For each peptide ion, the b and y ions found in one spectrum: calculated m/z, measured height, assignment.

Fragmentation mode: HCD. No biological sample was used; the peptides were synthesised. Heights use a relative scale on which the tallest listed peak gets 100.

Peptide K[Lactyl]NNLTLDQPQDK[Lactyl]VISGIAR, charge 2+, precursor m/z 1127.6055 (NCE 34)
1255.700: 100.0 (y11)
1498.786: 42.8 (y13)
429.209: 40.1 (b3)
315.166: 39.7 (b2)
915.562: 31.3 (y8)
175.119: 30.0 (y1)
1712.918: 29.6 (y15)
1611.870: 26.1 (y14)
542.293: 24.4 (b4)
503.294: 23.8 (y5)
616.378: 23.5 (y6)
1383.759: 22.9 (y12)
416.262: 14.7 (y4)
1339.649: 14.4 (b11)
715.446: 13.7 (y7)
246.156: 13.2 (y2)
1030.589: 10.1 (y9)
359.240: 7.9 (y3)

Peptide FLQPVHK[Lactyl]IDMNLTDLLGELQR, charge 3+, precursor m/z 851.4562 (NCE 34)
602.326: 100.0 (y5)
1044.568: 55.5 (y9)
715.410: 49.1 (y6)
943.521: 44.6 (y8)
828.494: 34.3 (y7)
261.160: 17.3 (b2)
416.262: 17.0 (y3)
1150.625: 16.7 (b9)
175.119: 15.3 (y1)
389.218: 13.7 (b3)
1157.652: 11.8 (y10)
1395.709: 11.5 (b11)
1035.599: 11.5 (b8)
922.515: 9.5 (b7)
545.304: 9.0 (y4)
1281.666: 8.7 (b10)
1271.695: 6.9 (y11)
575.816: 6.8 (b9 2+)
303.178: 6.5 (y2)
698.358: 6.5 (b11 2+)
1517.763: 5.2 (y13)
754.900: 4.4 (b12 2+)
1402.736: 3.2 (y12)
722.398: 3.0 (b6)
1630.847: 2.9 (y14)
641.337: 2.3 (b10 2+)
1508.793: 1.6 (b12)
1724.868: 1.5 (b14)
976.021: 1.5 (b16 2+)
1082.575: 1.5 (y18 2+)
984.515: 1.1 (y16 2+)
862.937: 1.0 (b14 2+)
1830.963: 0.9 (y15)
805.424: 0.8 (b13 2+)
461.761: 0.8 (b7 2+)
358.208: 0.8 (y6 2+)

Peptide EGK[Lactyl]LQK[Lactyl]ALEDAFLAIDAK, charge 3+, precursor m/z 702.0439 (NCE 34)
517.298: 100.0 (y5)
387.187: 68.2 (b3)
630.382: 67.3 (y6)
333.177: 64.6 (y3)
218.150: 62.6 (y2)
963.515: 61.6 (y9)
603.324: 57.3 (y11 2+)
777.451: 51.4 (y7)
899.483: 50.7 (b7)
414.727: 50.5 (b6 2+)
828.446: 44.3 (b6)
628.330: 43.3 (b5)
446.261: 42.2 (y4)
482.261: 40.8 (y9 2+)
147.113: 37.5 (y1)
1092.557: 37.0 (y10)
848.488: 34.4 (y8)
1205.641: 28.4 (y11)

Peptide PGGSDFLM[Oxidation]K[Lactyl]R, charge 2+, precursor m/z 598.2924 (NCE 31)
155.081: 100.0 (b2)
175.119: 93.2 (y1)
782.423: 89.3 (y5)
1098.525: 83.8 (y9)
414.162: 78.0 (b5)
212.103: 53.7 (b3)
635.354: 45.6 (y4)
299.135: 37.0 (b4)
1041.503: 35.4 (y8)
897.450: 27.1 (y6)
522.270: 23.6 (y3)
984.482: 13.0 (y7)
375.235: 12.3 (y2)
561.230: 11.0 (b6)
674.314: 7.6 (b7)
449.229: 5.5 (y6 2+)
521.255: 4.8 (y8 2+)
821.350: 1.3 (b8)